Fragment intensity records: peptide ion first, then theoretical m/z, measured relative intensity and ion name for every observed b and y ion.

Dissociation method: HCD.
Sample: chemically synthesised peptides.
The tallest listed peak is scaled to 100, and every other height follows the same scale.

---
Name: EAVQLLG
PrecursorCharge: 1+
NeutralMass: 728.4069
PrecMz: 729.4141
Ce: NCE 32
mzs: [428.214, 201.087, 541.298, 300.155, 189.123, 430.266, 654.382]
intensities: [100, 95, 86, 63, 18, 15, 11]
annotation: ["b4", "b2", "b5", "b3", "y2", "y4", "b6"]

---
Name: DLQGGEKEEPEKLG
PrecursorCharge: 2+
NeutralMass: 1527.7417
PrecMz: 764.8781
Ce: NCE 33
mzs: [229.118, 317.218, 986.443, 543.314, 727.362, 1172.579, 1212.538, 357.177, 189.123, 857.400, 650.823, 414.198, 600.262, 586.793, 672.356, 929.494, 1115.558, 707.365, 471.220, 670.820, 446.261, 801.399, 728.357, 1058.536, 1083.495, 1340.633, 1300.638, 493.725, 542.251, 558.283]
intensities: [100, 93, 90, 76, 75, 53, 49, 44, 36, 35, 23, 18, 18, 13, 13, 13, 13, 12, 11, 9, 8, 8, 6, 6, 6, 5, 4, 3, 3, 2]
annotation: ["b2", "y3", "b9", "y5", "b13++", "y11", "b11", "b3", "y2", "b8", "y12++", "b4", "b6", "y11++", "y6", "y8", "y10", "y13++", "b5", "b12++", "y4", "y7", "b7", "y9", "b10", "b12", "y12", "b9++", "b10++", "y10++"]

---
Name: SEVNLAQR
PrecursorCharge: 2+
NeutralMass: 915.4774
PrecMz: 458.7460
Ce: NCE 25
mzs: [217.082, 700.410, 601.342, 374.215, 487.299, 350.709, 316.150, 303.178, 175.119, 430.193, 543.277, 415.230, 614.314, 829.453]
intensities: [100, 95, 90, 47, 29, 16, 15, 11, 9, 6, 6, 1, 1, 1]
annotation: ["b2", "y6", "y5", "y3", "y4", "y6++", "b3", "y2", "y1", "b4", "b5", "y7++", "b6", "y7"]

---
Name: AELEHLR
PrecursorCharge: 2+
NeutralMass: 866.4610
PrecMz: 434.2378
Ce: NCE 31
mzs: [667.389, 554.305, 201.087, 425.262, 334.198, 175.119, 288.203, 796.431, 398.719, 277.656]
intensities: [100, 69, 57, 52, 28, 21, 20, 13, 9, 5]
annotation: ["y5", "y4", "b2", "y3", "y5++", "y1", "y2", "y6", "y6++", "y4++"]

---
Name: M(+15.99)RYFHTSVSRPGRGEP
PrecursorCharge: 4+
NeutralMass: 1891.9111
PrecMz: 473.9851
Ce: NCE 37
mzs: [571.799, 521.275, 614.276, 550.276, 116.071, 612.310, 477.759, 640.329, 467.207, 376.171, 428.225, 458.236, 427.222, 515.257, 304.144, 306.659]
intensities: [100, 60, 31, 30, 25, 25, 13, 12, 10, 9, 8, 8, 7, 7, 4, 4]
annotation: ["y11++", "y10++", "b4", "b14+++", "y1", "y6", "y9++", "y12++", "b3", "b5++", "y8++", "y4", "y12+++", "y5", "b2", "y6++"]

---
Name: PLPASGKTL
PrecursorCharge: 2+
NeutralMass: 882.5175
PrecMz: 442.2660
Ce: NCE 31
mzs: [673.388, 337.198, 211.144, 505.298, 576.335, 233.150, 361.245, 418.266, 132.102, 393.740]
intensities: [100, 81, 47, 25, 25, 9, 8, 8, 6, 3]
annotation: ["y7", "y7++", "b2", "y5", "y6", "y2", "y3", "y4", "y1", "y8++"]

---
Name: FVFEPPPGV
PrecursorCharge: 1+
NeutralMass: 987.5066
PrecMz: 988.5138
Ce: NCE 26
mzs: [466.266, 369.213, 272.160, 620.308, 717.361, 247.144, 394.213, 523.255, 595.309]
intensities: [100, 14, 4, 3, 3, 1, 1, 1, 1]
annotation: ["y5", "y4", "y3", "b5", "b6", "b2", "b3", "b4", "y6"]

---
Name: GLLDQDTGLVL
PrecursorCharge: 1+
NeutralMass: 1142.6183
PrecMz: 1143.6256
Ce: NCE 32
mzs: [800.378, 399.224, 284.197, 171.113, 913.463, 642.309, 743.357, 527.282, 231.170, 1012.531]
intensities: [100, 95, 84, 75, 55, 51, 47, 30, 15, 12]
annotation: ["b8", "b4", "b3", "b2", "b9", "b6", "b7", "b5", "y2", "b10"]